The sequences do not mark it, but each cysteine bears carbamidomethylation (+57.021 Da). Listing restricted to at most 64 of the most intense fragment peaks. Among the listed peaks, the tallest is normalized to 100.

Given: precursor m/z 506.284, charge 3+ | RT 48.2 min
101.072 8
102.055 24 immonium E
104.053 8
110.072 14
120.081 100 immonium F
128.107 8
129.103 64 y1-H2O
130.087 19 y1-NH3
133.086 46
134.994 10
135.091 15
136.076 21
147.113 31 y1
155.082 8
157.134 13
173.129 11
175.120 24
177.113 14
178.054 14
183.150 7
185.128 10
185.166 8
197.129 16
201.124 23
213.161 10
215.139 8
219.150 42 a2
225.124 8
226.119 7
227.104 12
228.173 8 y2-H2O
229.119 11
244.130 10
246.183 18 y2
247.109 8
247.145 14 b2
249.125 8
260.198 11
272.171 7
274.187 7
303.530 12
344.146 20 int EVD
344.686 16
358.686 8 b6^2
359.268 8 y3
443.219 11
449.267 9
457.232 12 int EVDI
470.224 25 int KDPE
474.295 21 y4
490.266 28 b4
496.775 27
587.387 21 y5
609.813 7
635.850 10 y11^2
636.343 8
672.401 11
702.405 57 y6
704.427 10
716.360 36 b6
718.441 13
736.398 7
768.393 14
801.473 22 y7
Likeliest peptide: FVKDPEVDIDIVK
Estimated confidence: firm, 99%
PTMs: none
Formula: C70H113N15O22
Share of listed intensity explained: 52%
Bonds covered: 9 of 12
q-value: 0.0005
From protein: Isoleucine--tRNA ligase (ileS, A0ABT6TJS1)
Observed mass: 1515.830 Da
Order not shown by the fragments: F1-V2, K3-D4, P5-E6

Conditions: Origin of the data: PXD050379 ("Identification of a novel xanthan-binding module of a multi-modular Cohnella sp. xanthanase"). The specimen is from Cohnella sp. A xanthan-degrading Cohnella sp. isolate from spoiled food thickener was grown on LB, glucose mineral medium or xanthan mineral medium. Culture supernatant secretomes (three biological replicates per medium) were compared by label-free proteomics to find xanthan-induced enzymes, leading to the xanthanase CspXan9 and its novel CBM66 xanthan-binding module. Experimental condition: strain: 56 VKM B-36720; genome: JAZDQE000000000; material: culture supernatant (secretome); extract: in-gel tryptic digest. enzyme=trypsin. Tandem mass spectra were obtained on Q Exactive HF by means of HCD fragmentation.